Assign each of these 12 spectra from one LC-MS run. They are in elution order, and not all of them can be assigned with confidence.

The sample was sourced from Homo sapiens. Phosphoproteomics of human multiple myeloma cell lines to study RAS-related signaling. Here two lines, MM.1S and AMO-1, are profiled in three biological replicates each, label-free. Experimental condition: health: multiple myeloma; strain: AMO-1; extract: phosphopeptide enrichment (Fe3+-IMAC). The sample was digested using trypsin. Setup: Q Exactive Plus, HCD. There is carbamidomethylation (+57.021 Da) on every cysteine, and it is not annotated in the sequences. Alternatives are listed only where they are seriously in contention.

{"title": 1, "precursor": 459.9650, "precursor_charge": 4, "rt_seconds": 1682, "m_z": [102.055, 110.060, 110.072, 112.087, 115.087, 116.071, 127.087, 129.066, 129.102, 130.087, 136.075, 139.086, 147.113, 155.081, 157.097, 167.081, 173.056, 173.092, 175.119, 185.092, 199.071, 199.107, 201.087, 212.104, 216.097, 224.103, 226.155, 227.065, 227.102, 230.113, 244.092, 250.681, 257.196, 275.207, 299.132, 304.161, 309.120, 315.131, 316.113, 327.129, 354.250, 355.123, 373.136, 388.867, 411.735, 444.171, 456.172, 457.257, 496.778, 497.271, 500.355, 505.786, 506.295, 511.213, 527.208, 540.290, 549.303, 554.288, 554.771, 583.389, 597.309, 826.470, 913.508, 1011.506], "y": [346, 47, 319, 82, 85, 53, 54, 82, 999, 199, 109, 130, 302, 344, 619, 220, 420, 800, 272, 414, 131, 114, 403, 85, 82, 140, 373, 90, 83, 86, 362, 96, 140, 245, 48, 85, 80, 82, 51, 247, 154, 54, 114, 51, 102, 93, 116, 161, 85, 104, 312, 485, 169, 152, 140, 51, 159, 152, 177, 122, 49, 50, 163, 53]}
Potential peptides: {"AEDGATPSPSNET[+79.9663]PKKK": 0.95}
Theoretical neutral mass: 1835.8302 Da
Protein: Myristoylated alanine-rich C-kinase substrate (MARCKS, P29966)
Taxon: Homo sapiens
Explained peaks: 147.113 is y1; 275.207 is y2; 500.355 is y4; 250.681 is y4^2; 554.771 is y9^2; 201.087 is b2; 316.113 is b3; 373.136 is b4; 444.171 is b5; 129.102 is y1-18; 130.087 is y1-17; 257.196 is y2-18; 583.389 is y5-98; 826.470 is y7-98; 913.508 is y8-98; 457.257 is y8-98^2; 505.786 is y9-98^2; 549.303 is y10-98^2; 355.123 is b4-18; 527.208 is b6-18; 173.092 is a2; 212.104 is int GAT-18; 230.113 is int GAT; 244.092 is int DGA; 299.132 is int PSN; 354.250 is int PKK; 102.055 is Imm-E

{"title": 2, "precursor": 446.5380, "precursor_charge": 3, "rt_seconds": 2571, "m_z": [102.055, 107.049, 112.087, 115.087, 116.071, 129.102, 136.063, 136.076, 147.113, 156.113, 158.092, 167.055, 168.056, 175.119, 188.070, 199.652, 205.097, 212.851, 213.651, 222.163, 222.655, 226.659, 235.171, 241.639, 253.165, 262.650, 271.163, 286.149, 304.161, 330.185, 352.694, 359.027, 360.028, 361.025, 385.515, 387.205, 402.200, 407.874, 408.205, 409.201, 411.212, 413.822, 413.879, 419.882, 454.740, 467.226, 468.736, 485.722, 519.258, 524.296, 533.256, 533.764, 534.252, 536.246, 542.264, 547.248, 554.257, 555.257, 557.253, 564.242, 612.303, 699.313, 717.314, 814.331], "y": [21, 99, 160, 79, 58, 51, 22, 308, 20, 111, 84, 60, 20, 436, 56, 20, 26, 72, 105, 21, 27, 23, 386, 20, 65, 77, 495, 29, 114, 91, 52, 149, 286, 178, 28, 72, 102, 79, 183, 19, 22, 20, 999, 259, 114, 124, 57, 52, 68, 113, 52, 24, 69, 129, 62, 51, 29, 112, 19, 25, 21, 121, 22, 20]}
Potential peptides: {"LRRDYS[+79.9663]YER": 0.99}
Theoretical neutral mass: 1336.5925 Da
Protein: Protein PRRC2A (PRRC2A, P48634)
Taxon: Homo sapiens
Explained peaks: 175.119 is y1; 304.161 is y2; 467.226 is y3; 213.651 is b3^2; 271.163 is b4^2; 352.694 is b5^2; 158.092 is y1-17; 286.149 is y2-18; 536.246 is y4-98; 699.313 is y5-98; 814.331 is y6-98; 485.722 is y7-98^2; 253.165 is b2-17; 524.296 is b4-17; 262.650 is b4-17^2; 387.205 is b6-98^2; 468.736 is b7-98^2; 533.256 is b8-98^2; 413.879 is precursor-98^3; 102.055 is Imm-E; 112.087 is Imm-R-17; 136.076 is Imm-Y

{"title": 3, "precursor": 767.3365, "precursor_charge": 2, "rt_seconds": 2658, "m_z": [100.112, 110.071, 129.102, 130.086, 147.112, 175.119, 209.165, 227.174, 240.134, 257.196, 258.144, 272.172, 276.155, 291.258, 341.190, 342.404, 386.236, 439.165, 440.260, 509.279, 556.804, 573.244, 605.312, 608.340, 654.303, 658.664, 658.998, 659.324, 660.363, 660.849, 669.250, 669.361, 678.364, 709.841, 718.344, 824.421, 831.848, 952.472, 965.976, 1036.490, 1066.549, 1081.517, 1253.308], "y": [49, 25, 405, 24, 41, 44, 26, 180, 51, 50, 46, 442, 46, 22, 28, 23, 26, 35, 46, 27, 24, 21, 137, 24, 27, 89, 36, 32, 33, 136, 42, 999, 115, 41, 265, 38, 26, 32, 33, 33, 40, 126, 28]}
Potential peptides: {"KKEQS[+79.9663]EVSVS[+79.9663]PR": 0.50, "KKEQSEVS[+79.9663]VS[+79.9663]PR": 0.45}
Same sequence; the site is what is uncertain.
Protein: Arginine/serine-rich coiled-coil protein 2 (RSRC2, Q7L4I2)
Taxon: Homo sapiens
Explained peaks under the best match: 175.119 is y1; 272.172 is y2; 439.165 is y3; 257.196 is b2; 386.236 is b3; 341.190 is y3-98; 440.260 is y4-98; 654.303 is y11-98^2; 718.344 is precursor-98^2

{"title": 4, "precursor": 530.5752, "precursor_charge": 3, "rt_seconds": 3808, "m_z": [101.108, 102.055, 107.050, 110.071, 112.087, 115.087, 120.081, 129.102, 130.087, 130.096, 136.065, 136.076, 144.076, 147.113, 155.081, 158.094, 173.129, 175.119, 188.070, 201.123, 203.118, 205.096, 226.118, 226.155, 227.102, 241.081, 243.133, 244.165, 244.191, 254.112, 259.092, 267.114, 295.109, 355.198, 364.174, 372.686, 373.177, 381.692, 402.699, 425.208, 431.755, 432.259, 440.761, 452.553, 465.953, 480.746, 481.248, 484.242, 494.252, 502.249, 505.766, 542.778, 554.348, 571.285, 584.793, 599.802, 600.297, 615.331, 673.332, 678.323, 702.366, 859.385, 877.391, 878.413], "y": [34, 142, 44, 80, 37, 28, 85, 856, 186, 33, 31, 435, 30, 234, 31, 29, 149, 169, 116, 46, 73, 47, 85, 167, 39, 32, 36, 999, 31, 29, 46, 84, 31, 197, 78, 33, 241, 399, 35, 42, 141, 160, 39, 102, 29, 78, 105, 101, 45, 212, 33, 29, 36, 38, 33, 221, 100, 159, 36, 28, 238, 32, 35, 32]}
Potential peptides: {"KKDEGS[+79.9663]YSLEEPK": 0.60, "KKDEGSY[+79.9663]SLEEPK": 0.35}
Same sequence; the site is what is uncertain.
Protein: Syndecan-1 (SDC1, P18827)
Taxon: Homo sapiens
Explained peaks under the best match: 147.113 is y1; 244.165 is y2; 502.249 is y4; 615.331 is y5; 702.366 is y6; 129.102 is b2^2; 130.087 is y1-17; 226.155 is y2-18; 355.198 is b3-17; 484.242 is b4-17; 101.108 is a1; 173.129 is int SL-28; 201.123 is int SL; 227.102 is int EP; 241.081 is int EE-18; 243.133 is int LE; 259.092 is int EE; 102.055 is Imm-E; 136.076 is Imm-Y

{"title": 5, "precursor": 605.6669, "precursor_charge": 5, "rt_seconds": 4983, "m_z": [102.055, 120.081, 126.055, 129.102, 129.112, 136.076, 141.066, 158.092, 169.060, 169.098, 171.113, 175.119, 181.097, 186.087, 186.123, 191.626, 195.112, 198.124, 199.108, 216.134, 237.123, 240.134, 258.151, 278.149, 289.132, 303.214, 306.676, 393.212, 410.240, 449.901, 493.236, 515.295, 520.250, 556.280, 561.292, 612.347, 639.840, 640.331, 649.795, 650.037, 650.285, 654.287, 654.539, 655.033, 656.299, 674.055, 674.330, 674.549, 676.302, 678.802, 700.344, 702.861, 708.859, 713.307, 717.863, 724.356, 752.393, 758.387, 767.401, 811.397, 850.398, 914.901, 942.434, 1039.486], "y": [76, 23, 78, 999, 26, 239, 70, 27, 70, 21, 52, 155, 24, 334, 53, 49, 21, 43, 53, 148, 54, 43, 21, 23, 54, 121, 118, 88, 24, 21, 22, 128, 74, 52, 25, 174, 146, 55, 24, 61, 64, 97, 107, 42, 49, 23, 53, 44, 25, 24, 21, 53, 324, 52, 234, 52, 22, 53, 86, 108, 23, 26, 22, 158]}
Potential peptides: {"SKPPPTYES[+79.9663]EEEDKCKPMSYEEKR": 0.50, "SKPPPT[+79.9663]YESEEEDKCKPMSYEEKR": 0.30, "SKPPPTY[+79.9663]ESEEEDKCKPMSYEEKR": 0.20}
Same sequence; the site is what is uncertain.
Protein: Bromodomain-containing protein 4 (BRD4, O60885)
Taxon: Homo sapiens
Explained peaks under the best match: 175.119 is y1; 303.214 is y2; 561.292 is y4; 724.356 is y5; 811.397 is y6; 942.434 is y7; 1039.486 is y8; 520.250 is y8^2; 850.398 is y13^2; 914.901 is y14^2; 216.134 is b2; 410.240 is b4; 158.092 is y1-17; 198.124 is b2-18; 199.108 is b2-17; 393.212 is b4-17; 678.802 is b12-98^2; 556.280 is int PPPTY; 102.055 is Imm-E; 129.112 is Imm-R; 136.076 is Imm-Y

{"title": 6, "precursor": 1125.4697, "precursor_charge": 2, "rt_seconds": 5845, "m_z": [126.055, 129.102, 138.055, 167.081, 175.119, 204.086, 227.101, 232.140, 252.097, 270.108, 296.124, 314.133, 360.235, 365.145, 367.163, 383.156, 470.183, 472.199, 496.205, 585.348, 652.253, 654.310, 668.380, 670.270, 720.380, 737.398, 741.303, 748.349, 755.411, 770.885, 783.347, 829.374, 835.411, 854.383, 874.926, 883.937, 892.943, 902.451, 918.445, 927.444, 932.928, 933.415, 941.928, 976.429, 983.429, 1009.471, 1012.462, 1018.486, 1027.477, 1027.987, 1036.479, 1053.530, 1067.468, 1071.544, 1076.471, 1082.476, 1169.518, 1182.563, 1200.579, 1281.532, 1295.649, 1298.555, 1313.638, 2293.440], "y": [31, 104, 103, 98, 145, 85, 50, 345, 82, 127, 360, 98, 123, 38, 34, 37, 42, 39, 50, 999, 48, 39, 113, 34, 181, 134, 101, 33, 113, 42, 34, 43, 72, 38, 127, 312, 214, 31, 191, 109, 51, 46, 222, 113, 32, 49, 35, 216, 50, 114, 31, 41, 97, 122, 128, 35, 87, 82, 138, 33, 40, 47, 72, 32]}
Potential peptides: {"AES[+79.9663]PESSAIESTQST[+79.9663]PQKGR": 0.95}
Theoretical neutral mass: 2248.9250 Da
Protein: Sister chromatid cohesion protein PDS5 homolog B (PDS5B, Q9NTI5)
Taxon: Homo sapiens
Explained peaks: 175.119 is y1; 232.140 is y2; 360.235 is y3; 585.348 is y5; 1169.518 is y10; 1298.555 is y11; 941.928 is y17^2; 668.380 is y6-98; 748.349 is y6-18; 755.411 is y7-98; 1071.544 is y10-98; 1281.532 is y11-17; 892.943 is y17-98^2; 932.928 is y17-18^2; 933.415 is y17-17^2; 976.429 is y18-98^2; 270.108 is b3-98; 367.163 is b4-98; 496.205 is b5-98; 670.270 is b7-98; 741.303 is b8-98; 854.383 is b9-98; 983.429 is b10-98; 1076.471 is precursor-98^2; 227.101 is int PE; 296.124 is int PES-18; 314.133 is int PES

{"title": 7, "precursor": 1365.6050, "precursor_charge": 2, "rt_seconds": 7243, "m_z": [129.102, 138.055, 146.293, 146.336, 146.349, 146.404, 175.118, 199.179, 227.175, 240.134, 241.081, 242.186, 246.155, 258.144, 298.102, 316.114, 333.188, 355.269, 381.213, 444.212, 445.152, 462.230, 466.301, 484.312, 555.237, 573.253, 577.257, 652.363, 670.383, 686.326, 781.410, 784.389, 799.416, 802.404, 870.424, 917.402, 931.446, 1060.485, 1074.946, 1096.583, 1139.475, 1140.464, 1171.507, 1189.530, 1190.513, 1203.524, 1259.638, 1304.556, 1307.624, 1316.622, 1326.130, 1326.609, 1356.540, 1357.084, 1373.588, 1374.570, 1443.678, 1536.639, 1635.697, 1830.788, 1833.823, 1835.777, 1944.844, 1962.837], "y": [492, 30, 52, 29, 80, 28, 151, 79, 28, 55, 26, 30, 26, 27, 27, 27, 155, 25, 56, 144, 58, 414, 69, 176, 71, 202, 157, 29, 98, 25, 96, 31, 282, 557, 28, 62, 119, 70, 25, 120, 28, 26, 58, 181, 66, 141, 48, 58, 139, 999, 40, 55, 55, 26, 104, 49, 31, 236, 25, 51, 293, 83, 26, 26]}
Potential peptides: {"LLKEGEEPTVYS[+79.9663]DEEEPKDESAR": 0.99}
Theoretical neutral mass: 2729.1957 Da
Protein: Membrane-associated progesterone receptor component 1 (PGRMC1, O00264)
Taxon: Homo sapiens
Explained peaks: 175.118 is y1; 246.155 is y2; 333.188 is y3; 462.230 is y4; 577.257 is y5; 802.404 is y7; 931.446 is y8; 1060.485 is y9; 1189.530 is y10; 1304.556 is y11; 227.175 is b2; 355.269 is b3; 484.312 is b4; 799.416 is b7; 1096.583 is b10; 1259.638 is b11; 784.389 is y7-18; 1373.588 is y12-98; 1536.639 is y13-98; 1635.697 is y14-98; 1833.823 is y16-98; 917.402 is y16-98^2; 1962.837 is y17-98; 1139.475 is y20-98^2; 1203.524 is y21-98^2; 466.301 is b4-18; 652.363 is b6-18; 781.410 is b7-18; 1190.513 is b20-18^2; 199.179 is a2; 1316.622 is precursor-98^2; 1357.084 is precursor-17^2; 240.134 is int KE-18; 242.186 is int LK; 258.144 is int KE; 298.102 is int EGE-18; 316.114 is int EGE; 445.152 is int EGEE

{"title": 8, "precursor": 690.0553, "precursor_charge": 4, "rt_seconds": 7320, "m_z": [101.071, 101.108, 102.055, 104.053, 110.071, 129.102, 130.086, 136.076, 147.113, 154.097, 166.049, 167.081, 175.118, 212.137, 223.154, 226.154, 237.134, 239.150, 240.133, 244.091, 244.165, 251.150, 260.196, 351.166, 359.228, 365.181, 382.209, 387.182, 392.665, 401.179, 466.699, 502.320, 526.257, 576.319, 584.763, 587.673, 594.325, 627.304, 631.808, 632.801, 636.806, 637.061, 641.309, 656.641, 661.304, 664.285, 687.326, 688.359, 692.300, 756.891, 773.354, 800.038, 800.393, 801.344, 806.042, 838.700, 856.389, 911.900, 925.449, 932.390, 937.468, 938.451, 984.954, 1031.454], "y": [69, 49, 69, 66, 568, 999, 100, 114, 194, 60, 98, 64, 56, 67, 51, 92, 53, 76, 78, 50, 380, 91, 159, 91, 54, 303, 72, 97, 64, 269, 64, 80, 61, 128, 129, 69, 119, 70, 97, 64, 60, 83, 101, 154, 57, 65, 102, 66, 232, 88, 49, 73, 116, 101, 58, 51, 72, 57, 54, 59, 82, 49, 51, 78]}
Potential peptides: {"KQDEYHMVHLVCTSRT[+79.9663]PPSS[+79.9663]PK": 0.35, "KQDEYHMVHLVCTS[+79.9663]RTPPSS[+79.9663]PK": 0.20, "KQDEYHMVHLVCT[+79.9663]SRTPPSS[+79.9663]PK": 0.10, "KQDEYHMVHLVCTSRT[+79.9663]PPS[+79.9663]SPK": 0.10, "other": 0.25}
Same sequence; the site is what is uncertain.
Explained peaks under the best match: 147.113 is y1; 244.165 is y2; 692.300 is y6; 801.344 is b6; 401.179 is b6^2; 932.390 is b7; 466.699 is b7^2; 1031.454 is b8; 584.763 is b9^2; 641.309 is b10^2; 129.102 is y1-18; 130.086 is y1-17; 226.154 is y2-18; 594.325 is y6-98; 239.150 is b2-18; 240.133 is b2-17; 392.665 is b6-17^2; 101.108 is a1; 773.354 is a6; 223.154 is int HL-28; 237.134 is int VH; 244.091 is int QD; 251.150 is int HL; 101.071 is Imm-Q; 102.055 is Imm-E; 104.053 is Imm-M; 110.071 is Imm-H; 136.076 is Imm-Y

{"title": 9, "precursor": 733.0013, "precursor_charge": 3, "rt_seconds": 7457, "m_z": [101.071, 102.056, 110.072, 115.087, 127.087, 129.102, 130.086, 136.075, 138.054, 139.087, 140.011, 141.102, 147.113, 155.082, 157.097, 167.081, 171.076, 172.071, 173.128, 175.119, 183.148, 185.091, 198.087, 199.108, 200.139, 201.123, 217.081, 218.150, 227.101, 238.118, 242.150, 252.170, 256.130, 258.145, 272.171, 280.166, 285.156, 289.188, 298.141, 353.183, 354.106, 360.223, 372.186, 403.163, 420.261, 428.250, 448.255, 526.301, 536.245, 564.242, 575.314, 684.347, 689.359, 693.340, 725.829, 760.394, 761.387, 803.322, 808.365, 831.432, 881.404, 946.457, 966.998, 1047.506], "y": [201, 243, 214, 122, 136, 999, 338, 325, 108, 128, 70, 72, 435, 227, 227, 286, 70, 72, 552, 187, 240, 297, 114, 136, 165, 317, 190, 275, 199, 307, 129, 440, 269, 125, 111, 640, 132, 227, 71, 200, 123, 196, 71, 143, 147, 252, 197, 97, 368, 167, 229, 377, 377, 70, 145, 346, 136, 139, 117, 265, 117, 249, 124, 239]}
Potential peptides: {"VSS[+79.9663]PLPSPSAM[+15.9949]TDAANSQAAAK": 0.65, "VSSPLPS[+79.9663]PSAM[+15.9949]TDAANSQAAAK": 0.15, "VS[+79.9663]SPLPSPSAM[+15.9949]TDAANSQAAAK": 0.10}
Same sequence; the site is what is uncertain.
Protein: Transcriptional repressor p66-beta (GATAD2B, Q8WXI9)
Taxon: Homo sapiens
Explained peaks under the best match: 147.113 is y1; 218.150 is y2; 289.188 is y3; 360.223 is y4; 575.314 is y6; 689.359 is y7; 760.394 is y8; 831.432 is y9; 946.457 is y10; 1047.506 is y11; 354.106 is b3; 564.242 is b5; 129.102 is y1-18; 130.086 is y1-17; 200.139 is y2-18; 201.123 is y2-17; 372.186 is y8-17^2; 808.365 is y17-18^2; 256.130 is b3-98; 353.183 is b4-98; 536.245 is a5; 403.163 is int PSAM[+15.9949]; 101.071 is Imm-Q

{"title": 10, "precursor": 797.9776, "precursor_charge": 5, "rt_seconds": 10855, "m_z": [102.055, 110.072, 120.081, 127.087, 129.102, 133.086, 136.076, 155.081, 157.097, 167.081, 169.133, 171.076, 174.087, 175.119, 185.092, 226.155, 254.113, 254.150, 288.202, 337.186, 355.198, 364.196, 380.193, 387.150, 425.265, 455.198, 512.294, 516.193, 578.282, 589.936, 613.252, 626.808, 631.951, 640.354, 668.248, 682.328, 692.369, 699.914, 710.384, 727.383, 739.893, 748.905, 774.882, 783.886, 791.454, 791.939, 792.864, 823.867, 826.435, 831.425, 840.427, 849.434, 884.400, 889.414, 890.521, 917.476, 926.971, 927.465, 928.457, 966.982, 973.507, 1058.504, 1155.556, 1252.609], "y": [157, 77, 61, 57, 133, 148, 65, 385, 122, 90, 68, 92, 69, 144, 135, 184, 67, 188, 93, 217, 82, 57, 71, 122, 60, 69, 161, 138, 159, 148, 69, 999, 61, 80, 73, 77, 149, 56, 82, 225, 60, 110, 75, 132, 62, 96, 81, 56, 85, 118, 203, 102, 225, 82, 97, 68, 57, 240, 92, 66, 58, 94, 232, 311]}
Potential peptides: {"NS[+79.9663]PVTKTPPRDLPT[+79.9663]IPGVTSPSSDEPPMEASQSHLR": 0.45, "NS[+79.9663]PVTKT[+79.9663]PPRDLPTIPGVTSPSSDEPPMEASQSHLR": 0.30, "NS[+79.9663]PVT[+79.9663]KTPPRDLPTIPGVTSPSSDEPPMEASQSHLR": 0.05, "NSPVTKT[+79.9663]PPRDLPT[+79.9663]IPGVTSPSSDEPPMEASQSHLR": 0.05, "other": 0.15}
Same sequence; the site is what is uncertain.
Protein: Eukaryotic translation initiation factor 4E-binding protein 1 (EIF4EBP1, Q13541)
Taxon: Homo sapiens
Explained peaks under the best match: 175.119 is y1; 288.202 is y2; 425.265 is y3; 512.294 is y4; 640.354 is y5; 727.383 is y6; 364.196 is y6^2; 927.465 is y8; 1058.504 is y9; 1155.556 is y10; 578.282 is y10^2; 1252.609 is y11; 626.808 is y11^2; 884.400 is y16^2; 589.936 is y16^3; 889.414 is b15^2; 682.328 is y12-18^2; 380.193 is b4-98; 710.384 is b7-98; 783.886 is b14-98^2; 823.867 is b14-18^2; 840.427 is b15-98^2; 127.087 is int PG-28; 129.102 is int GV-28; 155.081 is int PG; 157.097 is int GV; 167.081 is int SP-18; 185.092 is int SP; 254.150 is int PGV; 355.198 is int PGVT; 387.150 is int PSSD; 455.198 is int EPPM; 516.193 is int PSSDE; 102.055 is Imm-E; 110.072 is Imm-H

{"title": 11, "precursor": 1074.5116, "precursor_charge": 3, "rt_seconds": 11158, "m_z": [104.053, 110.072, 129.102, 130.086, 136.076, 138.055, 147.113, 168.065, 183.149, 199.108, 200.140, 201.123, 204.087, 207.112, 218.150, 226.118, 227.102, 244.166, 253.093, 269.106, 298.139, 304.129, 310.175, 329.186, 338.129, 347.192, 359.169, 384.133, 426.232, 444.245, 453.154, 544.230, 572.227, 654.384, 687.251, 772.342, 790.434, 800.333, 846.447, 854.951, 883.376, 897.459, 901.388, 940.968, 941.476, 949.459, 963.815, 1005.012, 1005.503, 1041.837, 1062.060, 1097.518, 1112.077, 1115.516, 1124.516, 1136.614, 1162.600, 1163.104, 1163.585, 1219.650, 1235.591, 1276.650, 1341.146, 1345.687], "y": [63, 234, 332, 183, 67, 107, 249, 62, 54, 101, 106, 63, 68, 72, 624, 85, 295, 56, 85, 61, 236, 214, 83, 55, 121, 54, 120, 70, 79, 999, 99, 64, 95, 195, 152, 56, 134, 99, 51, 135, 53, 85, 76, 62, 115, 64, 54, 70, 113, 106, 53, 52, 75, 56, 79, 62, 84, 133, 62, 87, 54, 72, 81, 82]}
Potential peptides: {"SFS[+79.9663]MHDLTTIQGDEPVGQRPYQPLPEAK": 0.45, "S[+79.9663]FSMHDLTTIQGDEPVGQRPYQPLPEAK": 0.45}
Same sequence; the site is what is uncertain.
Protein: Receptor expression-enhancing protein 3 (REEP3, Q6NUK4)
Taxon: Homo sapiens
Explained peaks under the best match: 147.113 is y1; 218.150 is y2; 347.192 is y3; 444.245 is y4; 654.384 is y6; 790.434 is y14^2; 854.951 is y15^2; 940.968 is y17^2; 1005.012 is y18^2; 1112.077 is y20^2; 1162.600 is y21^2; 1276.650 is y23^2; 129.102 is y1-18; 130.086 is y1-17; 200.140 is y2-18; 201.123 is y2-17; 329.186 is y3-18; 426.232 is y4-18; 846.447 is y15-17^2; 304.129 is b3-98; 572.227 is b5-98; 687.251 is b6-98; 800.333 is b7-98; 901.388 is b8-98; 1115.516 is b10-98; 1235.591 is b22-98^2; 207.112 is a2; 1041.837 is precursor-98^3; 199.108 is int EP-28; 226.118 is int QP; 227.102 is int EP; 253.093 is int HD; 269.106 is int MH; 298.139 is int PEA; 384.133 is int MHD; 104.053 is Imm-M; 110.072 is Imm-H; 136.076 is Imm-Y; 941.476 is y17^2 isotope; 1163.104 is y21^2 isotope

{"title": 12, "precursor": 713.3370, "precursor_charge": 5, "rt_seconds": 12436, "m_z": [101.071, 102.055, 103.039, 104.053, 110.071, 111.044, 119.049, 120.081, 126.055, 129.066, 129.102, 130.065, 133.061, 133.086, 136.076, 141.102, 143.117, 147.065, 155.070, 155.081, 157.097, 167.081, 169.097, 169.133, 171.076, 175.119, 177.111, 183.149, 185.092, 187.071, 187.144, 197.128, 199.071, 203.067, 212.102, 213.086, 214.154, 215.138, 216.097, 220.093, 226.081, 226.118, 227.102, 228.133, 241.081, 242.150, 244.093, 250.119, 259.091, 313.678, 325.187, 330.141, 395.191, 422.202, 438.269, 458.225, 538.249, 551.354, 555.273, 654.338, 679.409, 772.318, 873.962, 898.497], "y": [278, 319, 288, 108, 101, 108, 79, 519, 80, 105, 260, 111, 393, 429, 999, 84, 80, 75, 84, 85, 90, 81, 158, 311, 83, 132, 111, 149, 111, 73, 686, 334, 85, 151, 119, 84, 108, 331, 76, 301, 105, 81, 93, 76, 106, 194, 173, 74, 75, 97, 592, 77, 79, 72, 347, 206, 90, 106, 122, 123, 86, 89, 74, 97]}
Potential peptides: {"TLENPVLAS[+79.9663]PPKEDEDGASEENYVPVQLLQSN": 0.55, "other": 0.45}
Explained peaks: 133.061 is y1; 220.093 is y2; 898.497 is y8; 215.138 is b2; 458.225 is b4; 555.273 is b5; 654.338 is b6; 203.067 is y2-17; 330.141 is y3-18; 197.128 is b2-18; 538.249 is b5-17; 187.144 is a2; 216.097 is int GAS; 244.093 is int DGA; 325.187 is int PVQ; 438.269 is int PVQL; 551.354 is int PVQLL; 679.409 is int PVQLLQ; 101.071 is Imm-Q; 102.055 is Imm-E; 136.076 is Imm-Y